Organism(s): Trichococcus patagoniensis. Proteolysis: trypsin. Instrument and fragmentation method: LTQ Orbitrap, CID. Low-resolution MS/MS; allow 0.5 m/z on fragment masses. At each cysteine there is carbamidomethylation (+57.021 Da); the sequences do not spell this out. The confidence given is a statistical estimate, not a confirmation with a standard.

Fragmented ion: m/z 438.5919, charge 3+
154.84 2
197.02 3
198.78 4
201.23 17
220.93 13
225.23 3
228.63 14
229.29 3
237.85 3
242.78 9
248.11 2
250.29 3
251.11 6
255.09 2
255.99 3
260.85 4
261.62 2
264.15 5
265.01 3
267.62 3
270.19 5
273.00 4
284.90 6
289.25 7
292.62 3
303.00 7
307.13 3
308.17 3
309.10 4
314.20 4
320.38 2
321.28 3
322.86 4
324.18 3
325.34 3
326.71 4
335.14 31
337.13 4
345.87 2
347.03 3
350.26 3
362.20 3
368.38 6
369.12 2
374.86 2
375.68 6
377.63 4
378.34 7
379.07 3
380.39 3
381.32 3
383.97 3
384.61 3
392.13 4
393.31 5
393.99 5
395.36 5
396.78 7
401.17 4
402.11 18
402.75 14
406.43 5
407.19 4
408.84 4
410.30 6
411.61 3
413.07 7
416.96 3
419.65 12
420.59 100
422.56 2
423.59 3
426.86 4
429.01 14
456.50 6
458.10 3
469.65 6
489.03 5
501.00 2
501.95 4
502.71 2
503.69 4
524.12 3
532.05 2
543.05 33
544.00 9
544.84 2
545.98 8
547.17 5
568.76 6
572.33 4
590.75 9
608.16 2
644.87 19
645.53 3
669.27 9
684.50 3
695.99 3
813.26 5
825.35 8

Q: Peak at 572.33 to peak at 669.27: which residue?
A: The gap comes to 96.94. The residue that fits is proline (P), residue mass 97.05.

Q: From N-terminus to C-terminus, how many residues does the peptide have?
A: 12 residues in total.

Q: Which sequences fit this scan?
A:
#1 DIFIGVPAVINR [very high, 99%]

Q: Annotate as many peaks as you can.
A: 543.05 is y10²⁺, 335.14 is y6²⁺, 402.11 is y3, 669.27 is y6, 545.98 is b5, 825.35 is y8, 813.26 is b8, 572.33 is y5

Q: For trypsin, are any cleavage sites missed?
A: Zero.

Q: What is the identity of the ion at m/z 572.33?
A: m/z 572.33: y5, the last 5 residues (AVINR), charge 1+.